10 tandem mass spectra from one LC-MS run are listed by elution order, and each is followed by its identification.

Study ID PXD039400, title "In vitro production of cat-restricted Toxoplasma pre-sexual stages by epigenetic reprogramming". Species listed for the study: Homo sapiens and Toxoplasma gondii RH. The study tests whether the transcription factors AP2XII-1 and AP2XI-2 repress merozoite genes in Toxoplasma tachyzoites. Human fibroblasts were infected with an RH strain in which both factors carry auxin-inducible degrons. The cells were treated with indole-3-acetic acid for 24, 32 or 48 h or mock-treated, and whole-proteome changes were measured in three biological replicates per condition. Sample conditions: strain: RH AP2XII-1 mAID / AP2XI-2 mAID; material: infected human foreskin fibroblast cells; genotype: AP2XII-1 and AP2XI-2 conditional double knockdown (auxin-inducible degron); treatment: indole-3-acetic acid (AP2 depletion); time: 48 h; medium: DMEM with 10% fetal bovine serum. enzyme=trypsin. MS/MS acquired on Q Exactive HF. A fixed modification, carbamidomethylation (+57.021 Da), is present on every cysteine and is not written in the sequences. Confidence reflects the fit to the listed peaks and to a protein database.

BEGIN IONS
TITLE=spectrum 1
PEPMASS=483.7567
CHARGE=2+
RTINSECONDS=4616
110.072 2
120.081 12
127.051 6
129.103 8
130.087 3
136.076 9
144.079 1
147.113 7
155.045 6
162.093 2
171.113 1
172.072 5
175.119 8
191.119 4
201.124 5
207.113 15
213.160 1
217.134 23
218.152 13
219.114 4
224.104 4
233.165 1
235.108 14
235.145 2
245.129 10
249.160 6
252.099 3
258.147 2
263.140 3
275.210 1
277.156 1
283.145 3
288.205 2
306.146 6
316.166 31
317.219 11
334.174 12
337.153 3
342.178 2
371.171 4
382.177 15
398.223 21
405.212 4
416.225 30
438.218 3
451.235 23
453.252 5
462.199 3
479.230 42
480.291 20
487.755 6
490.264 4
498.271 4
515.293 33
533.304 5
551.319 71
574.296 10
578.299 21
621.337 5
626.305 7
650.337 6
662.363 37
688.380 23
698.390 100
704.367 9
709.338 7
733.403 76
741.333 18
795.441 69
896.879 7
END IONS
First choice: GNPFAYVAK (very high, 99%)
Fragment assignments: 698.390: y(6), 551.319: y(5), 795.441: y(7), 479.230: internal-PFAY, 316.166: internal-PFA, 398.223: y(7) 2+, 578.299: internal-PFAYV, 382.177: internal-FAY, 218.152: y(2), 120.081: immonium F, 334.174: internal-AYV, 317.219: y(3), 136.076: immonium Y, 129.103: y(1)-H2O, 147.113: y(1), 155.045: b(2)-NH3, 201.124: y(2)-NH3, 172.072: b(2), 405.212: internal-AYVA, 130.087: y(1)-NH3, 252.099: b(3)-NH3, 144.079: a(2)

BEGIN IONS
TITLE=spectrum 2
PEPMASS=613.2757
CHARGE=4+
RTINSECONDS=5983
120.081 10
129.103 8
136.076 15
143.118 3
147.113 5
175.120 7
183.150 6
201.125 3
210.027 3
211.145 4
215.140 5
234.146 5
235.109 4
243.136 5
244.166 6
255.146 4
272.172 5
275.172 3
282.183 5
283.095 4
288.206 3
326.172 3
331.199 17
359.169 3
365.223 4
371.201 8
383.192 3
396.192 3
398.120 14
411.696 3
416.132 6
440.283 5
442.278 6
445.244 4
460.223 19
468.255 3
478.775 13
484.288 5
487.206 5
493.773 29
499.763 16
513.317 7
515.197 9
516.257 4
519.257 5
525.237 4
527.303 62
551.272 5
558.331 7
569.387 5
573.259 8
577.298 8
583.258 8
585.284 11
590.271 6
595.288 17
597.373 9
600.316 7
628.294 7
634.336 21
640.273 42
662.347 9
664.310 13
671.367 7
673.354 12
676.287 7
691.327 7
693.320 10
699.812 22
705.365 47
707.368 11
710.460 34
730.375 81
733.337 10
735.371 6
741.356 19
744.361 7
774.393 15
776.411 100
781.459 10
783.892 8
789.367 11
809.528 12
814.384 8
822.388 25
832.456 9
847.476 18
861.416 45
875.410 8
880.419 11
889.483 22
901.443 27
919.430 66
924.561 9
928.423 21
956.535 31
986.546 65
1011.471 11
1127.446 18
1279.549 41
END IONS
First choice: KFKEEEEEDDFYMGDLNPSK (very high, 99%)
Fragment assignments: 730.375: y(7), 861.416: y(8), 640.273: b(10) 2+, 1279.549: b(10), 331.199: y(3), 136.076: immonium Y, 673.354: y(6), 120.081: immonium F, 662.347: b(5), 129.103: y(1)-H2O, 558.331: y(5), 147.113: y(1), 234.146: y(2), 445.244: y(4), 525.237: b(8) 2+

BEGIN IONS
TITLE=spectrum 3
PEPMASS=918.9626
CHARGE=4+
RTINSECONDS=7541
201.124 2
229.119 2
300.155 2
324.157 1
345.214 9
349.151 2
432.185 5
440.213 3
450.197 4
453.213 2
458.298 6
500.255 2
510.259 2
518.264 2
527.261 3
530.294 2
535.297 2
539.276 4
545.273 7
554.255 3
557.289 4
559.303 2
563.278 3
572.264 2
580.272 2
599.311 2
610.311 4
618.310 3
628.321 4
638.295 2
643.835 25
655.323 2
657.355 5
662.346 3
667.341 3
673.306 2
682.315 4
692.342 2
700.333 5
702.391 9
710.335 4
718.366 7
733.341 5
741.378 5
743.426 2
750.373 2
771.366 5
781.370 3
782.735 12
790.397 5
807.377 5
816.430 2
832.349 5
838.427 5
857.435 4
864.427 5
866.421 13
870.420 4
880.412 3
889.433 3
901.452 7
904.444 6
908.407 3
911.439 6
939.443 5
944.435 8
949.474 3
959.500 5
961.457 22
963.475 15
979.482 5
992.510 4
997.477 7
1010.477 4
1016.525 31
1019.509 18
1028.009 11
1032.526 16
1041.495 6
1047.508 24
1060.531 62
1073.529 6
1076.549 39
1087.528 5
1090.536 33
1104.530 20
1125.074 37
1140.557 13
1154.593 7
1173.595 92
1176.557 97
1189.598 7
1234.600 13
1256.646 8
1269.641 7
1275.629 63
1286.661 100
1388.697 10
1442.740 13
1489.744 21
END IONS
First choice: DLATGVAGATTGPSGAPPPPELSADGVPVATGKDENEVK (high, 90%)
Fragment assignments: 1286.661: y(12), 1173.595: y(23) 2+, 1076.549: y(21) 2+, 1125.074: y(22) 2+, 1090.536: y(10), 643.835: y(12) 2+, 1019.509: y(9), 1442.740: y(14), 782.735: y(23) 3+, 1028.009: y(20) 2+, 1269.641: y(12)-NH3, 997.477: b(12)-H2O, 1189.598: y(11), 1073.529: y(10)-NH3, 979.482: y(19) 2+, 733.341: y(6), 610.311: y(18) 3+, 628.321: b(7), 539.276: b(6)-H2O, 857.435: b(10), 557.289: b(6), 618.310: y(5), 667.341: b(8)-H2O, 440.213: b(5)-H2O, 750.373: y(22) 3+, 229.119: b(2), 201.124: a(2), 300.155: b(3), 518.264: internal-PPPPE, 510.259: y(9) 2+, 324.157: internal-PPE
Looks chimeric with: NSFTLVCGSEGEVLPTK [z=2] - 345.214: y(3), 349.151: b(3), 450.197: b(4), 458.298: y(4), 662.346: b(6), 743.426: y(7), 959.500: y(9), 1016.525: y(10), 1176.557: y(11), 1275.629: y(12)

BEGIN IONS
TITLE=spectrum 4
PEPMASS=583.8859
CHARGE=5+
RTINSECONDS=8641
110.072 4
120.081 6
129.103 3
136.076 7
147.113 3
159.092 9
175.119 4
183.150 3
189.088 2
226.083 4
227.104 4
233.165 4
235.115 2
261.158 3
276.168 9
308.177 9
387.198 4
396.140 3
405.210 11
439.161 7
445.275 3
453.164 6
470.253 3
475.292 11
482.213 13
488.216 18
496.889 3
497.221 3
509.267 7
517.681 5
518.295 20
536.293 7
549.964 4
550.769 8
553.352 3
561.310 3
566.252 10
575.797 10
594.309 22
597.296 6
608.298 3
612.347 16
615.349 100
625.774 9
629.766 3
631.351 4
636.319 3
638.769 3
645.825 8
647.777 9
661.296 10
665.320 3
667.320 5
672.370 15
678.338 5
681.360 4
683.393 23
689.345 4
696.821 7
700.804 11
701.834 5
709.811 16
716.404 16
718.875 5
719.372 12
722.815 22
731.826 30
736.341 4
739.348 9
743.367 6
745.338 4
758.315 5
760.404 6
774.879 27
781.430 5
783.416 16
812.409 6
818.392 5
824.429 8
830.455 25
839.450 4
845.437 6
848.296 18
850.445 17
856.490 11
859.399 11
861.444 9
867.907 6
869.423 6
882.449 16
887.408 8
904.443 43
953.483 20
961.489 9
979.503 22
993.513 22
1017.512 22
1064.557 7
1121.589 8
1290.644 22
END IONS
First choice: STWGAVGHGGLYHSQSPEAYFAHASGLK (high, 90%)
Fragment assignments: 830.455: y(8), 683.393: y(7), 1290.644: y(12), 993.513: y(9), 612.347: y(6), 475.292: y(5), 159.092: immonium W, 645.825: y(12) 2+, 1064.557: y(10), 136.076: immonium Y, 696.821: b(14)-H2O 2+, 597.296: y(11) 2+, 120.081: immonium F, 689.345: y(13) 2+, 110.072: immonium H, 129.103: y(1)-H2O, 147.113: y(1), 189.088: b(2)

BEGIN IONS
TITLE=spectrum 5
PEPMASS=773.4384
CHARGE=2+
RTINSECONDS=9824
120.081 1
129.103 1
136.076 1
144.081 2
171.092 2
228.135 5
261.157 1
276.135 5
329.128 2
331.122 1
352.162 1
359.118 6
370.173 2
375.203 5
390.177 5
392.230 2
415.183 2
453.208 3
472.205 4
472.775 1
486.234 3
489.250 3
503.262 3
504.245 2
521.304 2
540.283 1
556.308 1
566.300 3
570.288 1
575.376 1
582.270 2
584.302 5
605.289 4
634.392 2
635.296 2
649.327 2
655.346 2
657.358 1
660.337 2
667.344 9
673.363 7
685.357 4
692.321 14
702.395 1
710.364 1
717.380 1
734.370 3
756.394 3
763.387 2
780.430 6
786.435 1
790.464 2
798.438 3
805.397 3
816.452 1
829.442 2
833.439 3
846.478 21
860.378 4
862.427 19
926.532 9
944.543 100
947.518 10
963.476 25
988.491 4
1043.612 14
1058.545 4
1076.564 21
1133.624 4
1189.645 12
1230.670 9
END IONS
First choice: INFQVPGSQTLTLK (high, 90%)
Fragment assignments: 944.543: y(9), 1043.612: y(10), 926.532: y(9)-H2O, 375.203: b(3), 228.135: b(2), 390.177: internal-NFQ, 584.302: internal-PGSQTL, 503.262: b(4), 486.234: b(4)-NH3, 489.250: internal-NFQV, 790.464: y(7), 370.173: internal-PGSQ, 120.081: immonium F, 575.376: y(5), 129.103: y(1)-H2O, 472.775: y(9) 2+

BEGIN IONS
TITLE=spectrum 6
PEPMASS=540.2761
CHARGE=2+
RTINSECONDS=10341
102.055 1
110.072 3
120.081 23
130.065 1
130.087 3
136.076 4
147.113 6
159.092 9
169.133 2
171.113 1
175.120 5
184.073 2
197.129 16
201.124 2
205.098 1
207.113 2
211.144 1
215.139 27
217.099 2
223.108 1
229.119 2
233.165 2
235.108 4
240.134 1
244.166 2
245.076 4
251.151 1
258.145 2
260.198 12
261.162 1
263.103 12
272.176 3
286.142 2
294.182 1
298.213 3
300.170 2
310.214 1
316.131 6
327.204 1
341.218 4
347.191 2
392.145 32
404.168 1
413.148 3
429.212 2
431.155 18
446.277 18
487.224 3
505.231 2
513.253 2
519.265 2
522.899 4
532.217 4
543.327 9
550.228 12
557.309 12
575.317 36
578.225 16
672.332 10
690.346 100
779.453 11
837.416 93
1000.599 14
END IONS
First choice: EIFDEWLK (very high, 99%)
Fragment assignments: 690.346: y(5), 837.416: y(6), 575.317: y(4), 392.145: internal-FDE, 215.139: a(2), 120.081: immonium F, 431.155: internal-DEW, 446.277: y(3), 578.225: internal-FDEW, 263.103: internal-FD, 260.198: y(2), 557.309: y(4)-H2O, 672.332: y(5)-H2O, 159.092: immonium W, 316.131: internal-EW, 147.113: y(1), 245.076: internal-DE, 235.108: internal-FD-CO, 272.176: internal-WL-CO, 487.224: b(4)-H2O, 130.087: y(1)-NH3, 413.148: internal-DEW-H2O, 233.165: internal-IF-CO, 429.212: internal-EWL, 505.231: b(4), 300.170: internal-WL, 261.162: internal-IF, 102.055: a(1)

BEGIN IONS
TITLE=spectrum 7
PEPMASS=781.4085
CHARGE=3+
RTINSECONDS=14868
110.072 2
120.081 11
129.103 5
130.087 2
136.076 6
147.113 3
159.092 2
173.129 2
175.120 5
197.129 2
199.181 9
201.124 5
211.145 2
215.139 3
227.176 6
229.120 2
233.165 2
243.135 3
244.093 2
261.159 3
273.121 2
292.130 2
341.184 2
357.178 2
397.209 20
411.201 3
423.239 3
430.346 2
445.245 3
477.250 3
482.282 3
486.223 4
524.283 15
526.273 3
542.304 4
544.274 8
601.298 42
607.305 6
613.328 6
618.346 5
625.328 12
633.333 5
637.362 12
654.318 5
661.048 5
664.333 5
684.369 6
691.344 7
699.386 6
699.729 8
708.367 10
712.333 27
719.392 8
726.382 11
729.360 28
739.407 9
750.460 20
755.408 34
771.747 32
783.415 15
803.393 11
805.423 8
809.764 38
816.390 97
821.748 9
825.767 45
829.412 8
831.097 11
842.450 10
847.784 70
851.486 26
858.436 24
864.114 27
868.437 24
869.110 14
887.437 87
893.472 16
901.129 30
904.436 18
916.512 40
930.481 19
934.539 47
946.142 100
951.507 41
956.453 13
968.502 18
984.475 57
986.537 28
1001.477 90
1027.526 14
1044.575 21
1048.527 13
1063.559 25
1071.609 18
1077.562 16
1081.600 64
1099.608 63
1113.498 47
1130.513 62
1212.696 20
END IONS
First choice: IITTAHLTTFLENASQGFSYK (very high, 99%)
Fragment assignments: 816.390: y(7), 1001.477: y(9), 887.437: y(8), 1081.600: b(10)-H2O, 1099.608: b(10), 1130.513: y(10), 1113.498: y(10)-NH3, 934.539: b(9)-H2O, 601.298: y(5), 755.408: b(14)-NH3 2+, 729.360: y(6), 712.333: y(6)-NH3, 851.486: b(8), 750.460: b(7), 1212.696: b(11), 397.209: y(3), 637.362: b(6), 120.081: immonium F, 199.181: a(2), 719.392: b(13)-H2O 2+, 544.274: y(4), 227.176: b(2), 136.076: immonium Y, 129.103: y(1)-H2O, 215.139: internal-IT, 147.113: y(1), 423.239: internal-TAHL, 411.201: internal-TTAH, 261.159: internal-FL, 526.273: y(4)-H2O, 243.135: internal-LE, 130.087: y(1)-NH3, 273.121: internal-NAS, 110.072: immonium H, 233.165: internal-FL-CO, 244.093: internal-EN, 357.178: internal-LEN, 197.129: internal-IT-H2O, 292.130: internal-GFS

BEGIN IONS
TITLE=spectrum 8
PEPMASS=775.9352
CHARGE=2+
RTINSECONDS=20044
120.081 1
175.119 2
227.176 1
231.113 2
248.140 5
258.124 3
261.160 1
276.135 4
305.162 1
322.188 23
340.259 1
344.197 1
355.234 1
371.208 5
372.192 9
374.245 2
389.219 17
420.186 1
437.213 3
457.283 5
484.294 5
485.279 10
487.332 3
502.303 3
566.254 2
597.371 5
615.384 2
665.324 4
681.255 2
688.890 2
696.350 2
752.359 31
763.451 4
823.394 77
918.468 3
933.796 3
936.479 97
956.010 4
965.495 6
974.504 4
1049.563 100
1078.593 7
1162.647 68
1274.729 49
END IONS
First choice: QFLLLLASVEDFR (very high, 99%)
Fragment assignments: 1049.563: y(9), 936.479: y(8), 823.394: y(7), 1162.647: y(10), 752.359: y(6), 322.188: y(2), 389.219: b(3), 485.279: b(4)-NH3, 372.192: b(3)-NH3, 371.208: b(3)-H2O, 597.371: b(5)-H2O, 484.294: b(4)-H2O, 248.140: a(2), 276.135: b(2), 665.324: y(5), 258.124: b(2)-H2O, 502.303: b(4), 487.332: internal-FLLL, 918.468: y(8)-H2O, 437.213: y(3), 566.254: y(4), 175.119: y(1), 374.245: internal-FLL, 615.384: b(5), 261.160: internal-FL, 120.081: immonium F, 420.186: y(3)-NH3, 227.176: internal-LL, 340.259: internal-LLL, 305.162: y(2)-NH3

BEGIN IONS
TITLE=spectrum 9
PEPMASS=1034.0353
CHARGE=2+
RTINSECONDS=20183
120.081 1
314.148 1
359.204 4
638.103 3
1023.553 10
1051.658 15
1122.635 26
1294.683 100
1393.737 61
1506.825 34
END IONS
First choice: EASSWLVGDVALFSFVPSR (high, 90%)
Fragment assignments: 1294.683: y(12), 1393.737: y(13), 1506.825: y(14), 1122.635: y(10), 1023.553: y(9), 359.204: y(3), 120.081: immonium F

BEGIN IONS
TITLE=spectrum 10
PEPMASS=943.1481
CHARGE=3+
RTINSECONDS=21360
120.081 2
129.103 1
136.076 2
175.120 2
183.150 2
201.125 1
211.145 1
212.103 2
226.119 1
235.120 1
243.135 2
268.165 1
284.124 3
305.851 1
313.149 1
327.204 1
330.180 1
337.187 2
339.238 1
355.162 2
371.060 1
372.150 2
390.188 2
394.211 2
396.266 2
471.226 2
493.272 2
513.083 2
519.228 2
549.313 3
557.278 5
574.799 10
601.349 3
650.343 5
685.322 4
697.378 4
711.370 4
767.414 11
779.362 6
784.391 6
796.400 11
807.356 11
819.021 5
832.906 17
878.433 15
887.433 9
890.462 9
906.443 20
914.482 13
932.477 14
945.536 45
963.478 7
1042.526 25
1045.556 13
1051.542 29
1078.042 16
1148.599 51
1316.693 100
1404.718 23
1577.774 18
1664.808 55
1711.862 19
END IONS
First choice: YSGPLGVASAFLSSSSPAPHFAFFGAVR (high, 90%)
Fragment assignments: 1316.693: y(12), 1664.808: y(16), 1148.599: y(10), 1051.542: y(9), 1577.774: y(15), 832.906: y(16) 2+, 914.482: y(8), 767.414: y(7), 574.799: y(10) 2+, 549.313: y(5), 136.076: immonium Y, 120.081: immonium F, 175.120: y(1), 183.150: internal-PL-CO, 211.145: internal-PL, 235.120: internal-PH, 268.165: internal-GPL